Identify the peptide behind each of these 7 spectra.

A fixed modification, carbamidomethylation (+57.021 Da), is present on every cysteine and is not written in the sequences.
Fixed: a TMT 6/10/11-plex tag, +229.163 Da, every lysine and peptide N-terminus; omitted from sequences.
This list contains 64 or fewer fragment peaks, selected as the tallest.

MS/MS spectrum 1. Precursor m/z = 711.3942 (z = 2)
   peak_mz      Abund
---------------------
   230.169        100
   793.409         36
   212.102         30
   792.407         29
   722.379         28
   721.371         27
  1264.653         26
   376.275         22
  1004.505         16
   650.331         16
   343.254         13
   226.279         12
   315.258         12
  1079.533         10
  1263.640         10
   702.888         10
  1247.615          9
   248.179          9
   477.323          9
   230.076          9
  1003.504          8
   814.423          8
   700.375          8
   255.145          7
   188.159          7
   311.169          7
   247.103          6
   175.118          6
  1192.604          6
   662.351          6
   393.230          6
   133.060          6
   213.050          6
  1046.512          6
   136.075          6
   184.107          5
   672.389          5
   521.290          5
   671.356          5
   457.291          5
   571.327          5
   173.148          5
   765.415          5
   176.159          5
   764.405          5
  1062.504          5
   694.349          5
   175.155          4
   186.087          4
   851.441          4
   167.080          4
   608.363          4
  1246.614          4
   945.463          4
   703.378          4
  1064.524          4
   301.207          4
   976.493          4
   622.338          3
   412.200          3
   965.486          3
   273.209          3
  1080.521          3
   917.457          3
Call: INNENMTK, 99%
Theoretical neutral mass: 1420.7750 Da
Error: -0.8 ppm
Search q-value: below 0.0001
Ion assignments: tag ion (230.169), a1+ (315.258), b1+ (343.254), y1+ (376.275), b2+ (457.291), y2+ (477.323), y3+ (608.363), a4+ (672.389), b4+ (700.375), b5+ (814.423), y5+ (851.441), b6+ (945.463), y6+ (965.486), b7+ (1046.512), y7-NH3+ (1062.504), y7+ (1079.533)

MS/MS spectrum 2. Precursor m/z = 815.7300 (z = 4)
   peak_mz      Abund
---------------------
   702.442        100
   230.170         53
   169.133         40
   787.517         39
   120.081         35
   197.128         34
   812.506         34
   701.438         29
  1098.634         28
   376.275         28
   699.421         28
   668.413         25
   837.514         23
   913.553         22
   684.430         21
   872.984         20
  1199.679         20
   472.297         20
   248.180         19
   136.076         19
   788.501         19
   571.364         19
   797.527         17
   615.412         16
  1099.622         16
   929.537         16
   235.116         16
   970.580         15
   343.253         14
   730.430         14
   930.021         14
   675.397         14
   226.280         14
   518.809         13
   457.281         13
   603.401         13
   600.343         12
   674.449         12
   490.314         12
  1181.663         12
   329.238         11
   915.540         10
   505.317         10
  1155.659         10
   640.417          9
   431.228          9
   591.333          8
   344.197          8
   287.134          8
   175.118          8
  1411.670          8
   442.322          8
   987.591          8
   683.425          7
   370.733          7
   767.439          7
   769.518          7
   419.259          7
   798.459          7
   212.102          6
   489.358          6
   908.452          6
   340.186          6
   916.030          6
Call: QGSFTIEKPSPNIPIELIPHINK, 90%
Theoretical neutral mass: 3258.8949 Da
Error: -1.2 ppm
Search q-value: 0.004
Ion assignments: imm(F) (120.081), tag ion (230.170), y4++ (370.733), y1+ (376.275), y5++ (419.259), y2+ (490.314), y3+ (603.401), b8++ (675.397), b10++ (767.439), y5+ (837.514), b12++ (872.984), b13++ (929.537), b17++ (1155.659)

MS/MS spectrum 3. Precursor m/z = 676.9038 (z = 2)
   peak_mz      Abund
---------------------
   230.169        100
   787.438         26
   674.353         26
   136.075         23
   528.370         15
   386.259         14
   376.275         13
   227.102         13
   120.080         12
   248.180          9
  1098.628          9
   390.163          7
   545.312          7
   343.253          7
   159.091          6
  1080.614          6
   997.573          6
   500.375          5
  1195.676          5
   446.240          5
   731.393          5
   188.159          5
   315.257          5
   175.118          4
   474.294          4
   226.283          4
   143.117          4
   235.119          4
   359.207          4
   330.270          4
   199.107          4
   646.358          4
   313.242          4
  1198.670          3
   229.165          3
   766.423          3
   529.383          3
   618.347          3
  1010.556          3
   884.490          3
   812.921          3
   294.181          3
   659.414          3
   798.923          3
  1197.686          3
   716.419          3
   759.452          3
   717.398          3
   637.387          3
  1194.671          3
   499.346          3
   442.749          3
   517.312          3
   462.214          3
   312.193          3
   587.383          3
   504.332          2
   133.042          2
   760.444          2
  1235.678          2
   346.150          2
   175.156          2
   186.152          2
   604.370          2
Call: LMLENFK, 85%; else another sequence or form, 15%
Theoretical neutral mass: 1351.7939 Da
Error: -0.7 ppm
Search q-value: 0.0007
Ion assignments: imm(F) (120.080), tag ion (230.169), a1+ (315.257), b1+ (343.253), y1+ (376.275), b2+ (474.294), b3+ (587.383), y3+ (637.387), b4+ (716.419), y4+ (766.423), y6+ (1010.556)

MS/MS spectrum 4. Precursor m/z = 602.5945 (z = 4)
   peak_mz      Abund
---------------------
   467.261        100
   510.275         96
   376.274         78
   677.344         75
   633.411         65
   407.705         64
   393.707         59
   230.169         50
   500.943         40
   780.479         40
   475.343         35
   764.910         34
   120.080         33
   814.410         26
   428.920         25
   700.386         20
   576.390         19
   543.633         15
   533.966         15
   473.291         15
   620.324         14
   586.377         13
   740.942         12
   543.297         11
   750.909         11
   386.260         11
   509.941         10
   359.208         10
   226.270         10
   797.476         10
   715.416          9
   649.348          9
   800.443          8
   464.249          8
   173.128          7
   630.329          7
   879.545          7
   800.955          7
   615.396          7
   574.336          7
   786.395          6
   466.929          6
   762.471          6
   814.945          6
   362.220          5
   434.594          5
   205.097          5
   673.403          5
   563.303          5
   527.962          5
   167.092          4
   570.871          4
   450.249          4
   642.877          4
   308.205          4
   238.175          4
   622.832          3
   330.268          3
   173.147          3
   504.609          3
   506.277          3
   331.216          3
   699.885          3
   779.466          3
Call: EFGGGHIKDEVFGTVK, 99%
Theoretical neutral mass: 2406.3516 Da
Error: -1.1 ppm
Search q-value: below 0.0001
Ion assignments: imm(F) (120.080), internal-FG (205.097), tag ion (230.169), y2++ (238.175), y4-H2O++ (308.205), a1+ (331.216), b1+ (359.208), y1+ (376.274), b6++ (407.705), b8+++ (428.920), b7++ (464.249), b9+++ (467.261), internal-KD (473.291), y2+ (475.343), b2+ (506.277), b10+++ (510.275), b11+++ (543.297), b11+++ isotope (543.633), b3+ (563.303), y3+ (576.390), internal-IKD (586.377), y4-H2O+ (615.396), b4+ (620.324), y4+ (633.411), b8++ (642.877), a5+ (649.348), b5+ (677.344), b9++ (700.386), internal-IKDE (715.416), y9++ (740.942), y5-H2O+ (762.471), b10++ (764.910), y5+ (780.479), y10++ (797.476), b6+ (814.410), y6+ (879.545)

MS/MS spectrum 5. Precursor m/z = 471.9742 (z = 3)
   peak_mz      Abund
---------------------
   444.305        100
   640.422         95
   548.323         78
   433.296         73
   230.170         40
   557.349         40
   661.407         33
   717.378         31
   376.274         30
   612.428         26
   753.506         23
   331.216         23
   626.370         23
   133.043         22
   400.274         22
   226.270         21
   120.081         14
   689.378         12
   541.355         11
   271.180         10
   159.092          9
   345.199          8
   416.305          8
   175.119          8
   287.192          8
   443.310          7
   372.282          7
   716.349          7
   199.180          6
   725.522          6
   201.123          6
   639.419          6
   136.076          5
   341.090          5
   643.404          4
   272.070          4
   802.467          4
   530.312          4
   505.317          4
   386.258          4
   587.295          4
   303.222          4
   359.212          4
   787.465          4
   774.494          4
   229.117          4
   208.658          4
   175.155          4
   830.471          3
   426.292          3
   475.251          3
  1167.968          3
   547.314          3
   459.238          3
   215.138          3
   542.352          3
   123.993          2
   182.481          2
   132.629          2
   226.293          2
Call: TIPVILDGK, 99%
Theoretical neutral mass: 1412.9008 Da
Error: -0.1 ppm
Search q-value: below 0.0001
Ion assignments: internal-LD-CO (201.123), internal-LD (229.117), tag ion (230.170), a1+ (303.222), b1+ (331.216), y1+ (376.274), a2+ (416.305), b2-H2O+ (426.292), y2+ (433.296), b2+ (444.305), y3-H2O+ (530.312), b3+ (541.355), y8++ (542.352), y3+ (548.323), a4+ (612.428), b4+ (640.422), y4+ (661.407), b5+ (753.506), y5+ (774.494)

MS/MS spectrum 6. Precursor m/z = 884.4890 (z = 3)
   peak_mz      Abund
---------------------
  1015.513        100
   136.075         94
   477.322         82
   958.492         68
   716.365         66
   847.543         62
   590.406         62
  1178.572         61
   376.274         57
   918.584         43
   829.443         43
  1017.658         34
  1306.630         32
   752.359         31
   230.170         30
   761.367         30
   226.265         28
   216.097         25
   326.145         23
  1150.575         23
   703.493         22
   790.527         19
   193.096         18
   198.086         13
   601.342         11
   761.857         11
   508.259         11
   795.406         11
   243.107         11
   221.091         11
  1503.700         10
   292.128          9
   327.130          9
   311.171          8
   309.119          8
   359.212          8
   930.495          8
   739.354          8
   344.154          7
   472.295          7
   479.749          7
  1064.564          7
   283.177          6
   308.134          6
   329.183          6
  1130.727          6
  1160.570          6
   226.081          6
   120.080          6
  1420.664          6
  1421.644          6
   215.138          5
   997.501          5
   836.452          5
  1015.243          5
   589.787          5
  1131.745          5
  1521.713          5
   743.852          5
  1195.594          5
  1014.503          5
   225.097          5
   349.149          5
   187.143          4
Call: ELEDLEGYQNTIVAGSLITK, 99%
Theoretical neutral mass: 2650.4471 Da
Error: -0.7 ppm
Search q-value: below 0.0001
Ion assignments: imm(Y) (136.075), internal-TI-CO (187.143), internal-GY-CO (193.096), internal-NT-H2O (198.086), internal-TI (215.138), internal-NT (216.097), internal-GY (221.091), tag ion (230.170), internal-QN (243.107), internal-YQ (292.128), internal-NTI-H2O (311.171), internal-QNT-H2O (326.145), internal-NTI (329.183), internal-QNT (344.154), internal-GYQ (349.149), b1+ (359.212), y1+ (376.274), b2+ (472.295), y2+ (477.322), y3+ (590.406), b3+ (601.342), y4+ (703.493), b4+ (716.365), y5+ (790.527), b5+ (829.443), y6+ (847.543), y7+ (918.584), a6+ (930.495), b6+ (958.492), b7-H2O+ (997.501), b7+ (1015.513), y8+ (1017.658), y9+ (1130.727), a8+ (1150.575), b8-H2O+ (1160.570), b8+ (1178.572), b9+ (1306.630), b10+ (1420.664), b11-H2O+ (1503.700), b11+ (1521.713)

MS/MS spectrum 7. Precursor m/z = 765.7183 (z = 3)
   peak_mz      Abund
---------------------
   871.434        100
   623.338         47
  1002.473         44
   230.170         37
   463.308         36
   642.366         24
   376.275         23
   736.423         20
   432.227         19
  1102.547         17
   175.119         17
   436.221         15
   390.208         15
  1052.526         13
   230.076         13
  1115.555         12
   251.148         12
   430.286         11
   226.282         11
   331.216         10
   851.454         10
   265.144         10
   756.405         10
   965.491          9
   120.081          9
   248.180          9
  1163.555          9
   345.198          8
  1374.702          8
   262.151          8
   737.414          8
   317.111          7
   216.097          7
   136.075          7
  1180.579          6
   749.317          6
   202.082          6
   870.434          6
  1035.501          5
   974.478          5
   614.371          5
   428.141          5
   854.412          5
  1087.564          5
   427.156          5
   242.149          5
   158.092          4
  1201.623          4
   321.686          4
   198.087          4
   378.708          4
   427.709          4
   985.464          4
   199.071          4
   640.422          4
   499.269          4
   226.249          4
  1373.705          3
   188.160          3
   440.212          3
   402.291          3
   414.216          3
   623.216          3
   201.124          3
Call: DSPLNDMIQSNDLCSK, 99%
Theoretical neutral mass: 2294.1288 Da
Error: +1.8 ppm
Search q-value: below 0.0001
Ion assignments: internal-QS-H2O (198.087), internal-SN (202.082), internal-QS (216.097), internal-ND (230.076), tag ion (230.170), internal-IQ (242.149), internal-SND (317.111), b1+ (345.198), y1+ (376.275), b2-H2O+ (414.216), b2+ (432.227), internal-PLND (440.212), y2+ (463.308), a4+ (614.371), y3+ (623.338), b4+ (642.366), y4+ (736.423), b5+ (756.405), y5+ (851.454), b6-NH3+ (854.412), b6+ (871.434), y6+ (965.491), a7+ (974.478), b7+ (1002.473), y7-NH3+ (1035.501), y7+ (1052.526), a8+ (1087.564), b8+ (1115.555), y8-NH3+ (1163.555), y8+ (1180.579)

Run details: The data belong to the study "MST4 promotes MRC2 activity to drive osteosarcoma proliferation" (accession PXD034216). Sample from Homo sapiens. Experimental condition: strain: SaOS-2; material: osteosarcoma cells; tmt mix: MST4 overexpression and empty vector control, three replicates each. Cleaved with trypsin. Mass spectrometer: Orbitrap Fusion. Fragmentation method: HCD.